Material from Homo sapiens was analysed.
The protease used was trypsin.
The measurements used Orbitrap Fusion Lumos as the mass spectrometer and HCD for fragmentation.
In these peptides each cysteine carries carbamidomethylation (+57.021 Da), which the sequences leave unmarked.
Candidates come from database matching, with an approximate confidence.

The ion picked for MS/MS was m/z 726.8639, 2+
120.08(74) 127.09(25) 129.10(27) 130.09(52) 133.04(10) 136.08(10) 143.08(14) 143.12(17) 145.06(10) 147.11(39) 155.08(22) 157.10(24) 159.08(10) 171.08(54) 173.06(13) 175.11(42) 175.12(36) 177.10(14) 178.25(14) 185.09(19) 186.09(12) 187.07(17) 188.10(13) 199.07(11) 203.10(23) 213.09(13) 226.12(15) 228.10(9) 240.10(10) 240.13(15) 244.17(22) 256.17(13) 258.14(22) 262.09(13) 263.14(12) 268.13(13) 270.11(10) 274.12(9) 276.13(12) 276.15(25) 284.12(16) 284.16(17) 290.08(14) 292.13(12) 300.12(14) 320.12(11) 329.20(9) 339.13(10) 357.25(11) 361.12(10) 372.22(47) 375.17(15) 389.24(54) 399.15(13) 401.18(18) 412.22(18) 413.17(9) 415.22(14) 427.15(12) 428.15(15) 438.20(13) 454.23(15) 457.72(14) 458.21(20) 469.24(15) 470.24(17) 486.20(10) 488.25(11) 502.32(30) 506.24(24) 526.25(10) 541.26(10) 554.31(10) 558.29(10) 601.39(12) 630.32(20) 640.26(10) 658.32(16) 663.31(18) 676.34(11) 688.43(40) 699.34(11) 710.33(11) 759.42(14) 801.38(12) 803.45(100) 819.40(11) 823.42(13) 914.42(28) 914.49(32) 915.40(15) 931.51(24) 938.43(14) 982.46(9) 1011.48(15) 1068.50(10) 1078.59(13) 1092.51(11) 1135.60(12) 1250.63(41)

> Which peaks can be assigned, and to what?
147.11 = y1 +K | 276.15 = y2 +E | 389.24 = y3 +L | 502.32 = y4 +I | 601.39 = y5 +V | 688.43 = y6 +S | 803.45 = y7 +N[+0.9840] | 931.51 = y8 +Q | 1135.60 = y10 +GF | 1250.63 = y11 +D | 676.34 = y12^2+ +T | 203.10 = b2 +TT | 129.10 = y1-18 | 130.09 = y1-17 | 258.14 = y2-18 | 914.49 = y8-17 | 185.09 = b2-18 | 300.12 = b3-18 | 175.11 = a2 | 320.12 = DGF internal | 415.22 = N[+0.9840]SVI internal | 120.08 = imm. F

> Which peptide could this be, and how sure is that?
TTDGFQN[+0.9840]SVILEK
Probability correct: 0.99

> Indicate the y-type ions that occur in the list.
y1, y2, y3, y4, y5, y6, y7, y8, y10, y11 and y12.